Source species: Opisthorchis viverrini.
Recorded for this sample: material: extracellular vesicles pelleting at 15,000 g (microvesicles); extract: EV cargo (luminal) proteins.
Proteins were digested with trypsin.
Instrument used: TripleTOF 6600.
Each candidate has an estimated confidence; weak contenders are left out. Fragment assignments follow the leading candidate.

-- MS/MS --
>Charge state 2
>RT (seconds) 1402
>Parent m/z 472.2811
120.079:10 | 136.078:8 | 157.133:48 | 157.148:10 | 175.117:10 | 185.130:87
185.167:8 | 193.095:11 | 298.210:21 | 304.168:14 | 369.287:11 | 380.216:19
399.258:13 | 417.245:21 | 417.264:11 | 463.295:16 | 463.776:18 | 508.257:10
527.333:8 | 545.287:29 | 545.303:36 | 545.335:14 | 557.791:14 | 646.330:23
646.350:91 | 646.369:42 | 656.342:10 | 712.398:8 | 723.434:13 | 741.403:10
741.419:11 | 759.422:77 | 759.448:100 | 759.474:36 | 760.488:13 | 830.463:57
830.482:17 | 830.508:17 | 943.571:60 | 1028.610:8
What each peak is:
175.117  y1
417.245  y3
545.303  y4
646.350  y5
759.448  y6
380.216  y6++
830.482  y7
185.130  b2
298.210  b3
399.258  b4
741.419  y6-H2O
157.133  a2
463.776  p-NH3++
Peptide: LALTQLER
Est. probability: 99%
PTMs: none | Formula: C41H74N12O13 | Theoretical neutral mass: 942.5498 Da | Mass error: -2.3 ppm | Matched intensity: 47% | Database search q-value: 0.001 | Neutral mass: 942.548 Da | Stretches of unproven order: L6-E7